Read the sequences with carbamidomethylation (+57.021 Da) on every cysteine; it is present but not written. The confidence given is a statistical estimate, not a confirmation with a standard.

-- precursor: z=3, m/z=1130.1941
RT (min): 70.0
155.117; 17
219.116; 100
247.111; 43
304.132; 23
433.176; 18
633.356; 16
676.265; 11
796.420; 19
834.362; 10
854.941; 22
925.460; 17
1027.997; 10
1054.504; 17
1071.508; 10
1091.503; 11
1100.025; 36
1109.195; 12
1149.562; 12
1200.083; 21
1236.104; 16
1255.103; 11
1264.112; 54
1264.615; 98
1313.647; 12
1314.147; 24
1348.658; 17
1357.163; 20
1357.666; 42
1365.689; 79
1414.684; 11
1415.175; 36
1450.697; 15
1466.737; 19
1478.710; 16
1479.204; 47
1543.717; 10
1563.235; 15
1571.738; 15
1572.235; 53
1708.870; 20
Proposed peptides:
* M[Oxidation]VGEGADSVGATVGSGSSN[Deamidated]NKTPTLEEYGTNLTK (fairly high, 95%)
Monoisotopic mass: 3387.5624 Da
Precursor error: -0.6 ppm
Intensity explained: 92%
Bond coverage: 19 of 33
Protein match: Uncharacterized protein (KIW84_071019, A0A9D4VH92)
Organism: Pisum sativum
Measured neutral mass: 3387.560 Da
Order not shown by the fragments: M1-V2, G5-A6, G10-A11, G16-N19, N20-K21, P23-L25, G29-K34
Peaks accounted for:
a(2) 219.12
b(2) 247.11
b(3) 304.13
b(4) 433.18
y(6) 633.36
b(7) 676.27
y(7) 796.42
y(15)^2+ 854.94
y(8) 925.46
y(19)^2+ 1028.00
y(9) 1054.50
y(20)^2+ 1071.51
y(21)-NH3^2+ 1091.50
y(21)^2+ 1100.03
y(22)^2+ 1149.56
y(23)^2+ 1200.08
y(25)-H2O^2+ 1255.10
y(25)^2+ 1264.11
y(25)^2+ iso1 1264.62
y(26)^2+ 1313.65
y(26)^2+ iso1 1314.15
y(12)-NH3 1348.66
y(27)^2+ 1357.16
y(27)^2+ iso1 1357.67
y(12) 1365.69
y(28)^2+ 1414.68
y(28)^2+ iso1 1415.18
y(13) 1466.74
y(30)^2+ 1478.71
y(30)^2+ iso1 1479.20
y(32)-NH3^2+ 1563.24
y(32)^2+ 1571.74
y(32)^2+ iso1 1572.24
y(15) 1708.87

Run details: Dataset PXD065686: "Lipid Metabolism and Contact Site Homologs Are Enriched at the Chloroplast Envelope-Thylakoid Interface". Sample organism: Lathyrus oleraceus. Sample details: material: chloroplast membrane fraction; extract: sucrose gradient membrane fraction, in-gel tryptic digest. The sample was digested using trypsin. Recorded on Orbitrap Eclipse.